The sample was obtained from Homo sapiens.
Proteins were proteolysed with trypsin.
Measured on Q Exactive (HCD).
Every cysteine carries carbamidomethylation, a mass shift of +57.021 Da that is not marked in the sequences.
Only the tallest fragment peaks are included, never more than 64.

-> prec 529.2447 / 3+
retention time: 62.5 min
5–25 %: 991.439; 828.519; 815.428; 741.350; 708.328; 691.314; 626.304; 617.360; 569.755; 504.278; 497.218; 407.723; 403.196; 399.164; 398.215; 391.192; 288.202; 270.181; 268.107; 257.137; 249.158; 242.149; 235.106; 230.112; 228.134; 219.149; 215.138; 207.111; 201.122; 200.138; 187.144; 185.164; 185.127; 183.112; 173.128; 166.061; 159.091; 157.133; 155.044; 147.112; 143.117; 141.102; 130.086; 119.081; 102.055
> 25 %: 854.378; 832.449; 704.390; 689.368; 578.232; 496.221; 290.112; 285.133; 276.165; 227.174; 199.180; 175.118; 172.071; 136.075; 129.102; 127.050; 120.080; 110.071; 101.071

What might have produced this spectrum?
GNYLFHYICQDR 99%

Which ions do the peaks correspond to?
imm(Q) = 101.07, imm(H) = 110.07, imm(F) = 120.08, imm(Y) = 136.08, b2-17 = 155.04, b2 = 172.07, y1 = 175.12, LFH internal = 398.22, y7^2 = 496.22, y8^2 = 569.76, y4 = 578.23, y5 = 691.31, y6 = 854.38, y7 = 991.44

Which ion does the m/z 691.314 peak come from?
The ion y5 gives the peak at m/z 691.314; it corresponds to the last 5 residues (ICQDR), charge 1+.

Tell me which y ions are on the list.
y1, y4, y5, y6, y7 and y8.